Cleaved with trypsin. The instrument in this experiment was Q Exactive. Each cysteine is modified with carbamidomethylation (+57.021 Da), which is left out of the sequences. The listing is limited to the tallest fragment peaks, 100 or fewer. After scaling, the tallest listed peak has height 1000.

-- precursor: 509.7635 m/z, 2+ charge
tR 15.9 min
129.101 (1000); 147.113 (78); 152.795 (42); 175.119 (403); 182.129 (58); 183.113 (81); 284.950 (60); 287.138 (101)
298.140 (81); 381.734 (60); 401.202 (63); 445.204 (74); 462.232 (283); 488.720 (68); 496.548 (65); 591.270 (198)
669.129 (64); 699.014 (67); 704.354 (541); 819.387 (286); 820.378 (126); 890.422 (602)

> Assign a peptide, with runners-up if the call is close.
- KADIESAER [very high, 99%]

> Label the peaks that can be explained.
{"y1": 175.119, "y4": 462.232, "y5": 591.270, "y6": 704.354, "y7": 819.387, "y8": 890.422, "y2-NH3": 287.138, "y4-NH3": 445.204, "b2-H2O": 182.129, "b2-NH3": 183.113, "b3-NH3": 298.140, "int IESA": 401.202}

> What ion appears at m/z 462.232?
Peak m/z 462.232 -> y4: the last 4 residues (SAER), charge 1+.

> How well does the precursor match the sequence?
A theoretical m/z of 509.7618 puts the error at +3.3 ppm.

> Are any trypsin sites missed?
Count: 1. Location: after K1.

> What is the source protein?
Bifunctional NAD(P)H-hydrate repair enzyme (nnrE, A0A0B7GWU4, Treponema phagedenis), residues 10 to 18 (shared; other genes: 1).